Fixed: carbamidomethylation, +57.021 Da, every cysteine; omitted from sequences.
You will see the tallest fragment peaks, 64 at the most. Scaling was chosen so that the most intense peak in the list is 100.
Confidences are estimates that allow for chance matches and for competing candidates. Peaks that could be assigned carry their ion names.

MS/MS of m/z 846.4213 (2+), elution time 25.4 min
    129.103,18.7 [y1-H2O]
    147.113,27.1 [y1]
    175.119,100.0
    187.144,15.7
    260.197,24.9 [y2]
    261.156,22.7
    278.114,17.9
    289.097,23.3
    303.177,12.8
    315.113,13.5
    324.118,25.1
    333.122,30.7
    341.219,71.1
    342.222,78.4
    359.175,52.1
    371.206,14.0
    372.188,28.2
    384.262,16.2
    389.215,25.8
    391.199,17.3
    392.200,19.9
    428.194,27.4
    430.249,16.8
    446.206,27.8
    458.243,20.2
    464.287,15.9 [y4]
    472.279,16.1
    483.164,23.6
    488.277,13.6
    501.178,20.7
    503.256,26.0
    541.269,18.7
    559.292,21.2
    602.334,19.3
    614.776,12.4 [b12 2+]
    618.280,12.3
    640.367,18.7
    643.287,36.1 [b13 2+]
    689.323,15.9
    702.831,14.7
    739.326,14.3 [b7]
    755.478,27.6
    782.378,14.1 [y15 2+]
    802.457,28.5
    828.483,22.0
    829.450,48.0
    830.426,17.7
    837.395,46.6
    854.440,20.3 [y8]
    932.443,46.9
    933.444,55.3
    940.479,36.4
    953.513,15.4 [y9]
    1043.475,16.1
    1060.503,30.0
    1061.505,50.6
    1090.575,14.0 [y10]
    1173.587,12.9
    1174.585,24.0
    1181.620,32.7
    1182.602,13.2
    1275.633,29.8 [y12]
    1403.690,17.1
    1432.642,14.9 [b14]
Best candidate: KGACANHVSTMAGFLK 90%
PTMs: only the fixed ones | Chemical formula: C72H118N22O21S2 | Calculated mass: 1690.8283 Da | Precursor mass error: -0.2 ppm | Share of listed intensity explained: 15% | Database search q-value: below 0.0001 | From protein: Drebrin-like protein (DBNL, A6H7G2) | Species: Bos taurus | Precursor neutral mass: 1690.828 Da | Order not shown by the fragments: G2-C4, A5-N6, S9-A12
Further peaks fit a co-eluting peptide: QCQTLQGSVADAEQR (2+), giving 175.12 -> y1, 289.10 -> b2, 303.18 -> y2, 503.26 -> y4, 618.28 -> y5, 689.32 -> y6, 932.44 -> y9, 1060.50 -> y10, 1173.59 -> y11

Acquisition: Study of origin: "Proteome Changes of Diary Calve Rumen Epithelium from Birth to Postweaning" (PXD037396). The biological source of the sample is Bos taurus. The study follows how the rumen epithelium of dairy calves changes in protein make-up from birth to after weaning. Male Holstein calves were sampled at day 0, 30, 60 and 90 of age, five per age. Their rumen epithelium was profiled by label-free shotgun proteomics. The sample: strain: Holstein; material: rumen epithelium. Enzyme used for proteolysis: trypsin. Note that the data were acquired on Q Exactive HF with HCD fragmentation.